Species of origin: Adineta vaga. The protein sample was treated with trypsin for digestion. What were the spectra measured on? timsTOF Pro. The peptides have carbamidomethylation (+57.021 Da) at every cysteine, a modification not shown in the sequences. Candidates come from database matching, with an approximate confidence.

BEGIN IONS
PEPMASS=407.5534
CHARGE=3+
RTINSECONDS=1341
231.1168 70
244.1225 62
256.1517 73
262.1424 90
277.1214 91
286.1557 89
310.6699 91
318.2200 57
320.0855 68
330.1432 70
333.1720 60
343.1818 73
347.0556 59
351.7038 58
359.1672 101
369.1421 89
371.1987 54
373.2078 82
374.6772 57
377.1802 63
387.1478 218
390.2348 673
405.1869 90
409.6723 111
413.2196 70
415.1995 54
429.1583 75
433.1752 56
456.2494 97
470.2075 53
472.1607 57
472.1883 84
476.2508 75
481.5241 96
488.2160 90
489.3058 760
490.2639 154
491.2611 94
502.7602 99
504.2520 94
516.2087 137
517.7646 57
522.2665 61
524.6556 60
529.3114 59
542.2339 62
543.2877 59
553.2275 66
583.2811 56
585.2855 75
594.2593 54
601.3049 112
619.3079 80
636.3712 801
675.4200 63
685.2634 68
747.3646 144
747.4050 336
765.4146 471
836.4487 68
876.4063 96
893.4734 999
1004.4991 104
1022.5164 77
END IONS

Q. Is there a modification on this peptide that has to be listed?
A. No.

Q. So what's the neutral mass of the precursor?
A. In daltons, 1219.638, from (m/z − 1.00728) × 3.

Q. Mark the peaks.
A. y(2) = 262.1424, y(3) = 390.2348, y(4) = 489.3058, y(5) = 636.3712, y(6) = 765.4146, y(7) = 836.4487, y(8) = 893.4734, y(9) = 1022.5164, b(5) = 456.2494, b(6) = 585.2855, y(3)-NH3 = 373.2078, y(6)-H2O = 747.4050, y(9)-H2O = 1004.4991, y(9)-H2O 2+ = 502.7602, int(FVKD) = 490.2639

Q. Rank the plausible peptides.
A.
#1 VVEGAEFVKDK (prob. 0.90)

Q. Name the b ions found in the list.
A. b5 and b6.

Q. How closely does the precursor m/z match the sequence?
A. The computed m/z is 407.5556; the error is therefore -5.3 ppm.

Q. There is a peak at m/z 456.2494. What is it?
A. m/z: 456.2494 | Ion: b(5) | Description: the first 5 residues (VVEGA), charge 1+